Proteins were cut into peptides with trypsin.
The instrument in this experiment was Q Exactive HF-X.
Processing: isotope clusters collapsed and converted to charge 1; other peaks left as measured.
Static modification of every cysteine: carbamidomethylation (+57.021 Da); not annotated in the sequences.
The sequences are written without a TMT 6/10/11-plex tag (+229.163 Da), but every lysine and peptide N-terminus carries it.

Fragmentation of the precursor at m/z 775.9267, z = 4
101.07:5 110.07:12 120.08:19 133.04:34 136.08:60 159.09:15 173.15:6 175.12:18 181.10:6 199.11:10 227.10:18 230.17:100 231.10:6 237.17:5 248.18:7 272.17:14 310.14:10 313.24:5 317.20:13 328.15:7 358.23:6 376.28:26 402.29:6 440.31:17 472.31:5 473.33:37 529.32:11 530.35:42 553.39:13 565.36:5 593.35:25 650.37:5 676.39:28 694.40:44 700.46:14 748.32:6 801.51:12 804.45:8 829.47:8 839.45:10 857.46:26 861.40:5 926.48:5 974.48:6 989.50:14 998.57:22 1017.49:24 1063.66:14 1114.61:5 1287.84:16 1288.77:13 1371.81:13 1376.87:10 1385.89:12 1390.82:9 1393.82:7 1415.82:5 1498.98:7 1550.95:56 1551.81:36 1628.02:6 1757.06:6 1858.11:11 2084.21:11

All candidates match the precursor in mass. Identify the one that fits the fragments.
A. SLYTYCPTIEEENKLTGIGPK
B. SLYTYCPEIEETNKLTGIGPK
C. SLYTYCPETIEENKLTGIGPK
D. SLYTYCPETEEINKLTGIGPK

Choose D, SLYTYCPETEEINKLTGIGPK. Series b and y, matched ions: 13 for A, 14 for B, 15 for C and 17 for D.

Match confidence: high
Fragment annotation:
* 133.04 = imm C(cam)
* 136.08 = imm Y
* 199.11 = int. PE-28
* 227.10 = int. PE
* 230.17 = whole tag
* 231.10 = int. ET
* 237.17 = y2^2
* 310.14 = int. PET-18
* 317.20 = b1
* 328.15 = int. PET
* 376.28 = y1
* 402.29 = a2
* 472.31 = int. NK
* 473.33 = y2
* 530.35 = y3
* 565.36 = a3
* 593.35 = b3
* 676.39 = b4-18
* 694.40 = b4
* 700.46 = y5
* 801.51 = y6
* 829.47 = a5
* 839.45 = b5-18
* 857.46 = b5
* 989.50 = a6
* 1017.49 = b6
* 1385.89 = y9
* 1498.98 = y10
* 1628.02 = y11
* 1757.06 = y12
* 1858.11 = y13
* 2084.21 = y15